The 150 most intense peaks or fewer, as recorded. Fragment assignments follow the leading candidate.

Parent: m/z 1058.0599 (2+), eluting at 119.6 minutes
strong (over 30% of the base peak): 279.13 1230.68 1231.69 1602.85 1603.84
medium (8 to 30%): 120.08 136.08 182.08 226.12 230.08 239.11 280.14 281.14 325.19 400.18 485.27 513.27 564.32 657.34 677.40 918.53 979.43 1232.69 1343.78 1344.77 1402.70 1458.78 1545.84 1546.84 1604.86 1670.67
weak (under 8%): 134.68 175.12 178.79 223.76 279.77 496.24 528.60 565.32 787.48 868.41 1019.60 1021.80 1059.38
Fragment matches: 175.12 y1 +R | 564.32 y4 +FLE | 677.40 y5 +I | 918.53 y7 +LQ | 1019.60 y8 +T | 1230.68 y10 +PN | 1343.78 y11 +L | 1458.78 y12 +D | 1545.84 y13 +S | 1602.85 y14 +G | 400.18 b4 | 513.27 b5 +L | 496.24 b5-17 | 868.41 b9-17 | 485.27 a5 | 230.08 int. DN | 325.19 int. LPN | 120.08 immonium F | 565.32 y4 isotope | 1231.69 y10 isotope | 1232.69 y10 2nd isotope | 1344.77 y11 isotope | 1546.84 y13 isotope | 1603.84 y14 isotope
Potential peptides:
- LGDNLGSDLPNTLQIFLER (confidence 99%)
Elemental formula: C93H151N25O31
Precursor error: +2.1 ppm
Intensity explained: 69%
Bonds covered: 11 of 18
Protein match: Cullin-associated NEDD8-dissociated protein 1 (CAND1, Q86VP6)
Protein's organism: Homo sapiens
Cleavage: one end was not made by the enzyme
Stretches of unproven order: L1-N4, P10-N11, L13-Q14, F16-E18

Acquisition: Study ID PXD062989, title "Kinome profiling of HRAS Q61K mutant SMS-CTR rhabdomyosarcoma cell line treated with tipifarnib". Taxon: Homo sapiens. Protein cleavage by trypsin. The measurements used Q Exactive HF as the mass spectrometer and HCD for fragmentation.